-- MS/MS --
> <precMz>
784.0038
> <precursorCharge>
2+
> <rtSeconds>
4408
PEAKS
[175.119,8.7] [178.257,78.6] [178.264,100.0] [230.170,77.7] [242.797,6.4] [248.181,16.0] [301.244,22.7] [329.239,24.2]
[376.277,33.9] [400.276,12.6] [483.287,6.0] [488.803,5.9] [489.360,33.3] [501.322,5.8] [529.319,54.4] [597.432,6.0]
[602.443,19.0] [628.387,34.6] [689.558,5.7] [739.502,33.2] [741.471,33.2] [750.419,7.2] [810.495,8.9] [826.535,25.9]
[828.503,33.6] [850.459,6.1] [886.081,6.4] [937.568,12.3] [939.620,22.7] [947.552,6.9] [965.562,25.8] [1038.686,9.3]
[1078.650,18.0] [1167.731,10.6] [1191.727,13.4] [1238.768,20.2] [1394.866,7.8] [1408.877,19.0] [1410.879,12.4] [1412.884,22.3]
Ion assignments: 376.277: y1 | 489.360: y2 | 602.443: y3 | 739.502: y4 | 826.535: y5 | 939.620: y6 | 1038.686: y7 | 1167.731: y8 | 1238.768: y9 | 329.239: b1 | 400.276: b2 | 529.319: b3 | 628.387: b4 | 741.471: b5 | 828.503: b6 | 965.562: b7 | 483.287: b7 2+ | 1078.650: b8 | 1191.727: b9 | 810.495: b6-H2O | 947.552: b7-H2O | 301.244: a1 | 501.322: a3 | 937.568: a7 | 230.170: intact tag
Likeliest peptide: [TMT6plex]-VAEVLSHLLK[TMT6plex]
Probability correct: 99%
Monoisotopic mass: 1565.9911 Da | Error: +1.3 ppm | Explained intensity: 66% | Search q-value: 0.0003 | Precursor neutral mass: 1565.993 Da

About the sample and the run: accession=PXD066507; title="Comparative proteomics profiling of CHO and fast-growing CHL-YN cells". Organism: Cricetulus griseus. The sample: tmt channels: CHO-K1-IgG cells, CHL-YN-IgG cells, lung tissue (triplicates); fraction: 23. The digestion used trypsin. Precursors were fragmented using HCD; instrument: Orbitrap Fusion Lumos.